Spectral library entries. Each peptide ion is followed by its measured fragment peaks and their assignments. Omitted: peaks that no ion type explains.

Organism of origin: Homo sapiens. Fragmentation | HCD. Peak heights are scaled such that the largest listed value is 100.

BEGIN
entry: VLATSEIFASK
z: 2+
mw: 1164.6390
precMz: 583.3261
peak, mz, Abund, Ion
1, 120.081, 5, imm F
2, 129.102, 4, y1-H2O
3, 131.081, 13, internal-AS-CO
4, 147.112, 5, y1
5, 157.133, 5, internal-LA-CO
6, 159.076, 10, internal-AS
7, 173.092, 3, internal-AT
8, 185.128, 3, internal-LA
9, 185.165, 100, a2
10, 213.159, 53, b2
11, 234.144, 5, y2
12, 284.197, 5, b3
13, 305.181, 9, y3
14, 452.250, 26, y4
15, 468.239, 4, y9-H2O++
16, 524.787, 5, y10-H2O++
17, 565.330, 9, y5
18, 694.375, 5, y6
19, 781.410, 22, y7
20, 882.451, 32, y8
21, 935.478, 11, y9-H2O
22, 953.493, 76, y9
23, 1066.579, 12, y10
END
Certainty: 0.99

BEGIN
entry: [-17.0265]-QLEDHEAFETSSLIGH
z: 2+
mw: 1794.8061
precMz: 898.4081
peak, mz, Abund, Ion
1, 110.071, 34, imm H
2, 156.077, 75, y1
3, 195.087, 11, y2-H2O
4, 213.098, 100, y2
5, 326.182, 29, y3
6, 439.265, 6, y4
7, 526.299, 7, y5
8, 578.257, 20, a5
9, 592.246, 6, b10++
10, 606.251, 29, b5
11, 613.328, 9, y6
12, 664.319, 11, y12++
13, 707.297, 9, a6
14, 714.379, 13, y7
15, 735.293, 45, b6
16, 806.330, 36, b7
17, 843.423, 11, y8
18, 889.403, 33, p-H2O++
19, 953.393, 19, b8
20, 990.481, 15, y9
21, 1061.526, 19, y10
22, 1082.441, 26, b9
23, 1165.476, 7, b10-H2O
24, 1183.492, 6, b10
25, 1190.558, 12, y11
26, 1339.532, 17, b12-H2O
27, 1357.546, 10, b12
28, 1452.620, 26, b13-H2O
29, 1470.631, 8, b13
30, 1583.719, 23, b14
31, 1640.735, 13, b15
END
Certainty: 0.99

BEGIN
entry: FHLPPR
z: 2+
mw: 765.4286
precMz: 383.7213
peak, mz, Abund, Ion
1, 110.072, 30, imm H
2, 112.087, 2, imm R-NH3
3, 120.081, 13, imm F
4, 158.092, 2, y1-NH3
5, 175.119, 33, y1
6, 183.149, 2, internal-LP-CO
7, 211.144, 5, internal-LP
8, 223.155, 19, internal-HL-CO
9, 251.150, 18, internal-HL
10, 255.145, 8, y2-NH3
11, 257.140, 22, a2
12, 272.170, 9, y2
13, 285.135, 87, b2
14, 310.187, 29, y5++
15, 351.215, 9, y3-H2O
16, 352.198, 12, y3-NH3
17, 369.225, 87, y3
18, 380.208, 3, b3-H2O
19, 398.219, 23, b3
20, 465.284, 2, y4-NH3
21, 482.308, 100, y4
22, 619.370, 3, y5
END
Certainty: 0.99

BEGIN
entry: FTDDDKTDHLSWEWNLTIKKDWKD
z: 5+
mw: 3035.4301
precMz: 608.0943
peak, mz, Abund, Ion
1, 102.056, 4, imm E
2, 110.072, 10, imm H
3, 120.081, 100, imm F
4, 159.092, 50, imm W
5, 173.129, 3, internal-LS-CO
6, 183.113, 3, internal-LS-H2O
7, 187.144, 10, internal-LT-CO
8, 189.087, 3, internal-TD-CO
9, 200.140, 12, internal-NL-CO
10, 201.124, 3, internal-LS
11, 215.139, 4, internal-LT
12, 217.081, 5, internal-TD
13, 221.129, 15, a2
14, 228.133, 4, internal-NL
15, 246.124, 5, internal-SW-CO
16, 249.123, 8, b2
17, 262.140, 6, y2
18, 274.119, 5, internal-SW
19, 298.119, 2, internal-WE-H2O
20, 301.129, 4, internal-WN
21, 315.182, 3, internal-WK
22, 316.130, 3, internal-WE
23, 332.108, 3, internal-TDD
24, 448.219, 8, y3
25, 517.291, 2, y8++
26, 538.221, 3, b9++
27, 558.306, 6, internal-KKDW
28, 563.242, 3, y4
29, 573.830, 3, y9++
30, 630.852, 2, y10++
31, 691.343, 5, y5
32, 788.405, 2, y12++
33, 819.435, 6, y6
34, 932.514, 4, y7
35, 1033.570, 4, y8
END
Certainty: 0.99

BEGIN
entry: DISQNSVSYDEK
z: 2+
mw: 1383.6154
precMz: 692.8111
peak, mz, Abund, Ion
1, 147.113, 4, y1
2, 201.123, 100, a2
3, 216.097, 26, internal-SQ
4, 229.118, 53, b2
5, 243.107, 2, internal-QN
6, 258.144, 3, y2-H2O
7, 276.155, 15, y2
8, 298.137, 3, b3-H2O
9, 316.149, 9, b3
10, 330.139, 3, internal-SQN
11, 391.181, 19, y3
12, 417.172, 3, internal-SQNS
13, 426.195, 8, b4-H2O
14, 444.208, 3, b4
15, 526.235, 3, y9-H2O++
16, 535.242, 8, y9++
17, 554.244, 13, y4
18, 558.250, 9, b5
19, 569.750, 6, y10-H2O++
20, 570.247, 33, y10-NH3++
21, 578.757, 65, y10++
22, 627.277, 2, b6-H2O
23, 641.275, 55, y5
24, 683.806, 14, p-H2O++
25, 684.304, 15, p-NH3++
26, 726.341, 3, b7-H2O
27, 740.346, 17, y6
28, 827.376, 34, y7
29, 924.393, 9, y8-NH3
30, 941.418, 64, y8
31, 1052.458, 3, y9-NH3
32, 1053.462, 3, y9-NH3 isotope
33, 1069.482, 15, y9
34, 1139.486, 13, y10-NH3
35, 1156.507, 77, y10
END
Certainty: 0.99